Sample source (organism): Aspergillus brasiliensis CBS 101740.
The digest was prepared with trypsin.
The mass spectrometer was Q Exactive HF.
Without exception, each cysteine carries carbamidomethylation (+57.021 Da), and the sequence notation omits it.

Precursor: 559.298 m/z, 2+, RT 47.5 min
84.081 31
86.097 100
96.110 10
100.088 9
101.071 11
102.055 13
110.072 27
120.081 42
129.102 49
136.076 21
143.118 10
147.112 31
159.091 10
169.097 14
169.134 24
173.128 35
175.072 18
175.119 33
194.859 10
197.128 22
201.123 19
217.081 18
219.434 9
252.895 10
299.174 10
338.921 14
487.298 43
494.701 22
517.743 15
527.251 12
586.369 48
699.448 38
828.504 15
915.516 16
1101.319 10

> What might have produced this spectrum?
DSSELVAQLR, probability 99%

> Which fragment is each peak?
175.119 [y(1)], 487.298 [y(4)], 586.369 [y(5)], 699.448 [y(6)], 828.504 [y(7)], 915.516 [y(8)], 175.072 [a(2)], 86.097 [immonium L/I], 101.071 [immonium Q], 102.055 [immonium E]